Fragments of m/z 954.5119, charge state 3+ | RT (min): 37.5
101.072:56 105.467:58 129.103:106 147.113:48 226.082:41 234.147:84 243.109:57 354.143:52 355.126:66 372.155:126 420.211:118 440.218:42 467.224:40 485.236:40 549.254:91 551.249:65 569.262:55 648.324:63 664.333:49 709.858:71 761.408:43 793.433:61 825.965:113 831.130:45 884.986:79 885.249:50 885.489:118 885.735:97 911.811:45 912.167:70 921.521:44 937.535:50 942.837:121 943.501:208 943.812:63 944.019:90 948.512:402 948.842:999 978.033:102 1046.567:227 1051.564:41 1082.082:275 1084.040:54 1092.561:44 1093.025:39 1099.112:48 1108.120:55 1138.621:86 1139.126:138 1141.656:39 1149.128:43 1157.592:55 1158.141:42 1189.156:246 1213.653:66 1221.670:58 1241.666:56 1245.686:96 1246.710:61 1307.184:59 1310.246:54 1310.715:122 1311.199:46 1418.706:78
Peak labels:
precursor-NH3+++ 948.842
precursor-H2O+++ 948.512
y20++ 1082.082
y22++ 1189.156
y19++ 1046.567
y21++ isotope 1139.126
b3 372.155
y4 420.211
y1-H2O 129.103
y18++ 978.033
y23++ 1245.686
y5 549.254
y21++ 1138.621
y2 234.147
b3-NH3 355.126
y6 648.324
b22++ 1221.670
b2 243.109
a1 101.072
b23-NH3++ 1241.666
b5-NH3 569.262
b3-H2O 354.143
y1 147.113
y7 761.408
b2-NH3 226.082
b4 485.236
b4-H2O 467.224
Leading candidate: QNEITLAHNQALVGRVEQVLVEGESK [0.99]
Formula: C122H205N37O42 | Error: +3.3 ppm | Protein: tRNA-2-methylthio-N(6)-dimethylallyladenosine synthase (miaB, A0A1M6BN26) | Order taken from the database: Q1-N2, N9-V19, G23-E24

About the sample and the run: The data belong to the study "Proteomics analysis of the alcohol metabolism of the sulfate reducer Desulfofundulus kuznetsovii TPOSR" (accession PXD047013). The specimen is from Desulfofundulus sp. TPOSR. Sample conditions: strain: TPOSR (DSM 110707); genome: GCF_011393055.1; material: cells; treatment: lactate (20 mM) as electron donor; time: mid-exponential phase. The proteins had been digested by trypsin. The mass spectrometer used was Orbitrap Exploris 480, with HCD as the fragmentation method.